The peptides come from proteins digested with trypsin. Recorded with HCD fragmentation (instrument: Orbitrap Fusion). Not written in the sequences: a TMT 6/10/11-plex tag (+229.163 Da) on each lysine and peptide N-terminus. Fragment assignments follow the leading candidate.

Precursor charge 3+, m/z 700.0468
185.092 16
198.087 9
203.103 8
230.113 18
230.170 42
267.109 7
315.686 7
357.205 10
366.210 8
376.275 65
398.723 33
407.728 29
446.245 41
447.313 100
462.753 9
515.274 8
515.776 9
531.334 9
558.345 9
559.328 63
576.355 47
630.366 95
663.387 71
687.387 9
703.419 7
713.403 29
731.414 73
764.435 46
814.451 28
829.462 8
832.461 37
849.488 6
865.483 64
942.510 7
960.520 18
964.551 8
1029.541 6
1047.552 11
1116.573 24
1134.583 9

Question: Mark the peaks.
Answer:
m/z 376.275: y1 +K
m/z 447.313: y2 +A
m/z 576.355: y3 +E
m/z 663.387: y4 +S
m/z 764.435: y5 +T
m/z 865.483: y6 +T
m/z 964.551: y7 +V
m/z 446.245: b2 +SE
m/z 559.328: b3 +I
m/z 630.366: b4 +A
m/z 731.414: b5 +T
m/z 832.461: b6 +T
m/z 960.520: b7 +Q
m/z 1047.552: b8 +S
m/z 1134.583: b9 +S
m/z 558.345: y3-H2O
m/z 713.403: b5-H2O
m/z 814.451: b6-H2O
m/z 942.510: b7-H2O
m/z 1029.541: b8-H2O
m/z 1116.573: b9-H2O
m/z 531.334: a3
m/z 703.419: a5
m/z 185.092: internal TT-H2O
m/z 203.103: internal TT
m/z 230.113: internal TQ
m/z 230.170: cleaved tag

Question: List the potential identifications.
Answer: SEIATTQSSVTTSEAK
Probability correct: 99%